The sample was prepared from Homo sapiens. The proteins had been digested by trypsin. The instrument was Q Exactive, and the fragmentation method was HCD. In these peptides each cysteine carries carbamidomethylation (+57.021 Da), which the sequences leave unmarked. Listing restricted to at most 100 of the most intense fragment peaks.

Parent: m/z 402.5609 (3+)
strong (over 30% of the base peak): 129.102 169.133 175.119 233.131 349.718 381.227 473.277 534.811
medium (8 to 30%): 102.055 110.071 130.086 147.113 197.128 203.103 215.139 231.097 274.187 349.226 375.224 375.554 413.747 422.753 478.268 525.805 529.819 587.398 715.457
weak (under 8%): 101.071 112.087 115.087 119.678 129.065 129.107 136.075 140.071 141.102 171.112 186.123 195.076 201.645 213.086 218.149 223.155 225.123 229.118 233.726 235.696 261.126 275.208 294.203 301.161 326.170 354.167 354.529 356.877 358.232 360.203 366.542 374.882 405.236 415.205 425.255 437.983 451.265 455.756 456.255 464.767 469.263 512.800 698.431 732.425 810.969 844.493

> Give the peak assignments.
immonium Q (101.07) | immonium E (102.06) | immonium R-NH3 (112.09) | y1 (175.12) | b2-CH4SO (197.13) | y3^2 (201.65) | a2 (233.13) | b2 (261.13) | y2 (274.19) | y5^2 (294.20) | y6-NH3^2 (349.72) | y6^2 (358.23) | precursor-CH4SO^3 (381.23) | y7-H2O^2 (413.75) | y7^2 (422.75) | y8-NH3^2 (464.77) | y8^2 (473.28) | y9^2 (529.82) | y5 (587.40) | y6-NH3 (698.43) | y6 (715.46) | y7 (844.49)

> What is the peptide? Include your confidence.
M(+15.99)LTEQGKKVR
P(correct): 99%

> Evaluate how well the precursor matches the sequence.
The calculated m/z comes out at 402.5605, for an error of +0.9 ppm.

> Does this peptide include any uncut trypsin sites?
Uncut after K7 and K8; total 2.

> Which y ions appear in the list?
y1, y2, y3, y5, y6, y7, y8 and y9.